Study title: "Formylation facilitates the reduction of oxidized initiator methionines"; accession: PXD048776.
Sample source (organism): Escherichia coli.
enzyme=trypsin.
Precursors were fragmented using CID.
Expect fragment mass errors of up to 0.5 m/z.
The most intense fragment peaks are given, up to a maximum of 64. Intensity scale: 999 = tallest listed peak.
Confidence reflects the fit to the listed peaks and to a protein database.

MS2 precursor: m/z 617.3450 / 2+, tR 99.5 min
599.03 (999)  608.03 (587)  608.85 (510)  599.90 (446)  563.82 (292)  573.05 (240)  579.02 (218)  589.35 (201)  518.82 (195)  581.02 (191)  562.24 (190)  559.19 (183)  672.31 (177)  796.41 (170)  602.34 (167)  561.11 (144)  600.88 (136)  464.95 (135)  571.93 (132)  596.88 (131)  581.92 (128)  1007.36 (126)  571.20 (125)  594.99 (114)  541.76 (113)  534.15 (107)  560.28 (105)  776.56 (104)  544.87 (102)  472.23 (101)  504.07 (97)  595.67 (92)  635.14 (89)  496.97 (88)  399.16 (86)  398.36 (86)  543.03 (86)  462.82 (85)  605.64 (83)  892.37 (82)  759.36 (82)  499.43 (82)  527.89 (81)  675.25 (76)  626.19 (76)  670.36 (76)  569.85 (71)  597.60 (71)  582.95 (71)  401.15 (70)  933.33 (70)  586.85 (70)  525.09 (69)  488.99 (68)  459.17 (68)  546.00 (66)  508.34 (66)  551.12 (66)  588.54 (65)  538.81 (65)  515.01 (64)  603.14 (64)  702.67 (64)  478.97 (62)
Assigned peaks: {"y3": 401.15, "y4": 472.23, "y5": 559.19, "y6": 672.31, "y8": 892.37, "y9": 1007.36, "b4": 399.16, "b5": 562.24, "b6": 675.25, "parent-H2O^2": 608.03}
Sequence: [+26.0157]-ISDGYISALLR - 85% or another sequence or form - 15%
Modified residues: an acetaldehyde adduct on the N-terminus; Organism: Escherichia coli; Order not shown by the fragments: I1-S2, L9-R11